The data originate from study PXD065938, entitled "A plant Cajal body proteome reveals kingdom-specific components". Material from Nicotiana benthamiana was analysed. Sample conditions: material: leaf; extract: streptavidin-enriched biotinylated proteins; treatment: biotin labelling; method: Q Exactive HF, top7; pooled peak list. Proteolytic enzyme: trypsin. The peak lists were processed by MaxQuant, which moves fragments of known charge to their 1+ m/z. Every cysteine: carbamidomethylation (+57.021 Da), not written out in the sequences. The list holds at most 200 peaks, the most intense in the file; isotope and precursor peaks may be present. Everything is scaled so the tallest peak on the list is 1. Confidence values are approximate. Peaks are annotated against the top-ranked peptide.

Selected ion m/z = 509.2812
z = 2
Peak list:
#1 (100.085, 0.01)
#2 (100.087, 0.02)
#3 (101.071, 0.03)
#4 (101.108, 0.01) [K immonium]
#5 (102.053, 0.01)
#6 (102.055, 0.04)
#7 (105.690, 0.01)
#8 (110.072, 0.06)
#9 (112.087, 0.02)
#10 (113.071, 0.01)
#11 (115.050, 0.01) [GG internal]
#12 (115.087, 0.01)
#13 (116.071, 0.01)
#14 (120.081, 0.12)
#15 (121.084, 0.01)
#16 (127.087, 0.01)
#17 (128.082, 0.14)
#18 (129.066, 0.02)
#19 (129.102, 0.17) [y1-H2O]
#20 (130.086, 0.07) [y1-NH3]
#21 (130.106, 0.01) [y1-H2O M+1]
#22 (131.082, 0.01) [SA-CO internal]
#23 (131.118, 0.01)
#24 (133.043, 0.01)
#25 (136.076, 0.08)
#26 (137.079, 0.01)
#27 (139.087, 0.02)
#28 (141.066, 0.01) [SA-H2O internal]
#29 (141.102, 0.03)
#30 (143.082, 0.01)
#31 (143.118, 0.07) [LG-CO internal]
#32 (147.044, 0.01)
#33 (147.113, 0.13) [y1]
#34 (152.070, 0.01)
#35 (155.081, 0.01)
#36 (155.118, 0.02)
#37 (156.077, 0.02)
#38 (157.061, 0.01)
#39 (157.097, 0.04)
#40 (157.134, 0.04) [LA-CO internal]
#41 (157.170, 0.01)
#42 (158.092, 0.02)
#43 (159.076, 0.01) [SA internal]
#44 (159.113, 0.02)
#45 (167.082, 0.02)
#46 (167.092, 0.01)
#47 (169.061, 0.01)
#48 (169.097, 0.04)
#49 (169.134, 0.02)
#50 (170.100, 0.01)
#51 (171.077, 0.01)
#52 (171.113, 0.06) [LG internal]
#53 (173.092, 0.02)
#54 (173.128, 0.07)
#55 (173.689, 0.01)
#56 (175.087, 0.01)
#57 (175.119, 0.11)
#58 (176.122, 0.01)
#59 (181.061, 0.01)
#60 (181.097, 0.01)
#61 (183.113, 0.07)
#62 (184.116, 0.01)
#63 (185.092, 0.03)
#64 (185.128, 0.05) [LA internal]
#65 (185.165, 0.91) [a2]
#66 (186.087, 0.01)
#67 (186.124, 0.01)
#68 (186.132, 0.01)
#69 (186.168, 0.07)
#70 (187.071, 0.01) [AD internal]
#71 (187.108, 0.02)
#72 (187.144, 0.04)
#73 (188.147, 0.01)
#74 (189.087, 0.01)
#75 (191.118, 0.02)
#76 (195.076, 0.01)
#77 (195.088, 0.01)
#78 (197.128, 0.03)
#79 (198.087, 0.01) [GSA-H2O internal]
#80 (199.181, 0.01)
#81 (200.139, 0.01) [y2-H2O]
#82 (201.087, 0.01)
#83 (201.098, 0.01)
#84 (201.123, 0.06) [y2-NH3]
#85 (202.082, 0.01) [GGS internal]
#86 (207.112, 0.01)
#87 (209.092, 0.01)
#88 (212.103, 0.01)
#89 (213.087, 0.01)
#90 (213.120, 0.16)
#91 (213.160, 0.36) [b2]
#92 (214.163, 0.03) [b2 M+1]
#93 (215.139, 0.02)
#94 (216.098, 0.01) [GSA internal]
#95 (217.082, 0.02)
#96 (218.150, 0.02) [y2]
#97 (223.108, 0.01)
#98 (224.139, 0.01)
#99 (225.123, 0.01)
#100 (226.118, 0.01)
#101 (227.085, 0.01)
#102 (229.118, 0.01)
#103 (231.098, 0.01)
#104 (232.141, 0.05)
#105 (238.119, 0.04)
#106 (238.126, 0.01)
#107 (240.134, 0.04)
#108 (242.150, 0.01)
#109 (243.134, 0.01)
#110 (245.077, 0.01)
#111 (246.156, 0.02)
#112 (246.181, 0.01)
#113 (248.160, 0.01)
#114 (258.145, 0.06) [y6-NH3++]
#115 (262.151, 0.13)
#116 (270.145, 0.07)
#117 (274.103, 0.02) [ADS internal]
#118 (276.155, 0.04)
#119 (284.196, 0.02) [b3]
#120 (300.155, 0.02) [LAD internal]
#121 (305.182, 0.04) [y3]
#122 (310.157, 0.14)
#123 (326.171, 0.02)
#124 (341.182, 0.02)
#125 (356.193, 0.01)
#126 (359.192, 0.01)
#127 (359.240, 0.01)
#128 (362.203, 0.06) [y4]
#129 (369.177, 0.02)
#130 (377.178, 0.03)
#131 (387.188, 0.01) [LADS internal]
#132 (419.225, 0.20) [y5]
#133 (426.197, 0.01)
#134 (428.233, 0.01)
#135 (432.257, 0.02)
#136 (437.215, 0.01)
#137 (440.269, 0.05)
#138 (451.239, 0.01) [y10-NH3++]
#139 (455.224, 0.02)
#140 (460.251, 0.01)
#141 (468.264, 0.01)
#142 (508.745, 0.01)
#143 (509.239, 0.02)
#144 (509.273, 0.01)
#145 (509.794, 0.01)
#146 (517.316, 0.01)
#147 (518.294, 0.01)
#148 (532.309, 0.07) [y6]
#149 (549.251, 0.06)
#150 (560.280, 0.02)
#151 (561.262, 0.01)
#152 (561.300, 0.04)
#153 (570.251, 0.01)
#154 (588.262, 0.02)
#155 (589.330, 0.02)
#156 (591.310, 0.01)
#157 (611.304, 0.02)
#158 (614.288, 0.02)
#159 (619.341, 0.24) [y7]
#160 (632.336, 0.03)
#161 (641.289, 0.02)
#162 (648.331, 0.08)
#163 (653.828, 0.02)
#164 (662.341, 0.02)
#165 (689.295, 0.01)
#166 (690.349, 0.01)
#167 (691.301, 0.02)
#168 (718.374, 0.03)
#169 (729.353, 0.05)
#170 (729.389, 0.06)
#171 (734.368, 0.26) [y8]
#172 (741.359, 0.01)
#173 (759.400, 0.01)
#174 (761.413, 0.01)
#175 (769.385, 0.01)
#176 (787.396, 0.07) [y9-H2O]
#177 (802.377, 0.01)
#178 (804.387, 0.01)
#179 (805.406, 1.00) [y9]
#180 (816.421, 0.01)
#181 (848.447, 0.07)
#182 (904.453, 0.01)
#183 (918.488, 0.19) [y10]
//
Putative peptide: VLADSLGGSAK
P(correct): 0.99
Not ruled out: -
Mods: none
Calculated monoisotopic mass: 1016.5502 Da
Error: -2.3 ppm
Bond coverage: 10 of 10
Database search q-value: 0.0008
Observed mass: 1016.548 Da